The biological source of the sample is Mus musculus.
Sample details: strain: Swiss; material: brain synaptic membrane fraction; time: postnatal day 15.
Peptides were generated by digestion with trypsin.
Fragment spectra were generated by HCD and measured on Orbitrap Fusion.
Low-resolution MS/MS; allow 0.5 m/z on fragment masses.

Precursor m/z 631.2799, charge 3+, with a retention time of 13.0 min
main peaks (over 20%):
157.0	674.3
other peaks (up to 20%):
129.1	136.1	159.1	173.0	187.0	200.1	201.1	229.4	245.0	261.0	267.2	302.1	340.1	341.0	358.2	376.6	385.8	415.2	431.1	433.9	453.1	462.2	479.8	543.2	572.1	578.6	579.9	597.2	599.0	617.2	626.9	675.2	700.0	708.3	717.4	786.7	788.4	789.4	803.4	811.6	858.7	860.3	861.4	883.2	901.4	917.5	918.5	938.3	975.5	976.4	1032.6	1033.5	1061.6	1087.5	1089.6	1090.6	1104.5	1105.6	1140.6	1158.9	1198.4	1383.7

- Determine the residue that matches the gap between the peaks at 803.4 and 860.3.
  A residue mass of 57.0, that of glycine (G), matches the observed gap of 56.9.

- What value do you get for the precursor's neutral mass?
  1890.818 Da, the result of (m/z minus 1.00728) times 3.

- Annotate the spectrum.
  * 358.2 = y4+
* 415.2 = y5+
* 617.2 = y7+
* 674.3 = y8+
* 803.4 = y9+
* 860.3 = y10+
* 975.5 = y11+
* 543.2 = b5+
* 717.4 = b7+
* 788.4 = b8+
* 917.5 = b9+
* 1089.6 = b11+
* 129.1 = y1-H2O+
* 340.1 = y4-H2O+
* 861.4 = y10+ M+1
* 918.5 = b9+ M+1
* 976.4 = y11+ M+1
* 1090.6 = b11+ M+1

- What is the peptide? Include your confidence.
  * LRDSASSAEDGEGSDGPGGK, near certain, 99%

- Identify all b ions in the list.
  b5, b7, b8, b9 and b11.

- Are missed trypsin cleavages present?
  1 altogether: after R2.

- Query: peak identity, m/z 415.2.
  m/z 415.2 is due to y5+, that is, the last 5 residues (GPGGK), charge 1+.

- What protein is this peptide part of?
  Sterile alpha motif domain-containing protein 14 (Samd14, Q8K070), residues 51 to 70.